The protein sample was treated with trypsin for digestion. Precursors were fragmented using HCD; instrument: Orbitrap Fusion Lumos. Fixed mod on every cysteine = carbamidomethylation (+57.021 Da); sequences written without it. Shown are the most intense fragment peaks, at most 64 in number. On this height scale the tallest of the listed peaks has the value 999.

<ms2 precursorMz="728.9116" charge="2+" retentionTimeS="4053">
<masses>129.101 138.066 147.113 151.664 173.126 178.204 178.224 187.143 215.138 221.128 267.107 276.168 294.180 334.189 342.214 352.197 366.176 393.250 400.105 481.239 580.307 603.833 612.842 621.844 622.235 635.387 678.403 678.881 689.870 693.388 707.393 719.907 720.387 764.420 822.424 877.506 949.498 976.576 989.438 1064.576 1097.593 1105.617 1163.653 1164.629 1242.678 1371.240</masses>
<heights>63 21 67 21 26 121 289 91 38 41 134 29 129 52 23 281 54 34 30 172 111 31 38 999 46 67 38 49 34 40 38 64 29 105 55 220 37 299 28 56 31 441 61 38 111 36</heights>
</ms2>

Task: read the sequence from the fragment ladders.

The precursor, m/z 728.9116 with charge state 2+, has neutral mass 1455.809 Da.

Series: y; read from: C-terminus; start: water plus a proton (19.018):
y1 147.113: +128.095 = K
y2 294.180: +147.067 = F
y3 393.250: +99.070 = V
y ion 635.387: +242.137 = tentatively E + L/I, or K + N, order unknown
y ion 764.420: +129.033 = E
y ion 877.506: +113.086 = L/I
y ion 976.576: +99.070 = V
y ion 1105.617: +129.041 = E
y ion 1242.678: +137.061 = H
Subtracting the last y ion from MH+: 214.14 = tentatively L/I + T, order unknown

The b ions, taken from the N-terminus, build up from a proton (1.007):
b2 215.138: +214.131 = tentatively L/I + T, order unknown
b3 352.197: +137.059 = H
b4 481.239: +129.042 = E
b5 580.307: +99.068 = V
b6 693.388: +113.081 = L/I
b7 822.424: +129.036 = E
b ion 1064.576: +242.152 = tentatively K + N, order unknown
b ion 1163.653: +99.077 = V
From the final b ion to the whole peptide (MH+ minus water): 275.15 = tentatively F + K, order unknown

So far the sequence reads (214.131 Da)HEVLE(242.152 Da)VFK, with masses in place of the unread parts. L is written for L/I.

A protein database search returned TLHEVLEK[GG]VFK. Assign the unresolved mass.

214.131 = TL (calculated 214.132)
242.152 = K[GG] (calculated 242.138)
Calculated mass 1455.809 Da; observed 1455.809 Da.

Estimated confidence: 0.99
Peak assignments: 129.101 y1-H2O, 147.113 y1, 187.143 a2, 215.138 b2, 267.107 int. HE, 276.168 y2-H2O, 294.180 y2, 334.189 b3-H2O, 342.214 int. K[GG]V, 352.197 b3, 366.176 int. HEV, 393.250 y3, 481.239 b4, 580.307 b5, 612.842 y9-H2O++, 621.844 y9++, 635.387 y4, 693.388 b6, 719.907 parent-H2O++, 720.387 parent-NH3++, 764.420 y5, 822.424 b7, 877.506 y6, 976.576 y7, 1064.576 b8, 1105.617 y8, 1163.653 b9, 1242.678 y9